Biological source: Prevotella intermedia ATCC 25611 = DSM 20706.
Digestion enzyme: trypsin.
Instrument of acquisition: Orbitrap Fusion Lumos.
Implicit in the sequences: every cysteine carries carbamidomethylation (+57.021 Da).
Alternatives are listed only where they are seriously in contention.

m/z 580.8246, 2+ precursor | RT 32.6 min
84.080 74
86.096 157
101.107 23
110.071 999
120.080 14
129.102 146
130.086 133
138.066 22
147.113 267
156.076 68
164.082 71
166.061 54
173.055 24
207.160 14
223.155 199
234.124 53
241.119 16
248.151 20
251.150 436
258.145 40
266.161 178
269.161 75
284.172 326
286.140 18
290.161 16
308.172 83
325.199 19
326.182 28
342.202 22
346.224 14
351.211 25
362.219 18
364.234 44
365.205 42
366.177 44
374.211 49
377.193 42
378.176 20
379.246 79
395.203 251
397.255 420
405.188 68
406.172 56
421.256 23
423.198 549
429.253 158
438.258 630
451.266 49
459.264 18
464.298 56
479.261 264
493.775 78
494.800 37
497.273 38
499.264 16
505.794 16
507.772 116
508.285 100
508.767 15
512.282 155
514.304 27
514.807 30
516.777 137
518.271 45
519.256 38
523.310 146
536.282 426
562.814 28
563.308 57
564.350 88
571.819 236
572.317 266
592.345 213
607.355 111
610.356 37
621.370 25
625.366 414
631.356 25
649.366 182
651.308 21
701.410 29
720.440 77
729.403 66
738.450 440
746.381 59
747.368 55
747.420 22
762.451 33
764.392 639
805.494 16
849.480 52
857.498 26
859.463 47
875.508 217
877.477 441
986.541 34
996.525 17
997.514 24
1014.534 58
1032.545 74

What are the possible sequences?
N[Deamidated]GIHIIDLHK (prob. 99%)

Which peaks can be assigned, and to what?
immonium K-NH3 at 84.080, immonium L/I at 86.096, immonium K at 101.107, immonium H at 110.071, y_1-H2O at 129.102, y_1-NH3 at 130.086, y_1 at 147.113, b_2 at 173.055, IH-CO internal at 223.155, IH internal at 251.150, a_3 at 258.145, y_2-H2O at 266.161, y_2 at 284.172, b_3 at 286.140, GIH internal at 308.172, IID internal at 342.202, IHI internal at 364.234, DLH internal at 366.177, y_3-H2O at 379.246, a_4 at 395.203, y_3 at 397.255, b_4-H2O at 405.188, b_4-NH3 at 406.172, GIHI internal at 421.256, b_4 at 423.198, y_7-H2O++ at 429.253, y_7++ at 438.258, HIID internal at 479.261, y_8++ at 494.800, b_9++ at 507.772, a_5 at 508.285, y_4 at 512.282, y_9-H2O++ at 514.304, y_9-H2O++ isotope at 514.807, b_5-H2O at 518.271, b_5-NH3 at 519.256, y_9++ at 523.310, b_5 at 536.282, precursor-H2O++ at 571.819, precursor-NH3++ at 572.317, y_5-H2O at 607.355, a_6 at 621.370, y_5 at 625.366, b_6-H2O at 631.356, b_6 at 649.366, y_6-H2O at 720.440, y_6 at 738.450, b_7-H2O at 746.381, b_7-NH3 at 747.368, b_7 at 764.392, a_8 at 849.480, y_7-H2O at 857.498, b_8-H2O at 859.463, y_7 at 875.508, b_8 at 877.477, a_9 at 986.541, b_9-H2O at 996.525, b_9-NH3 at 997.514, b_9 at 1014.534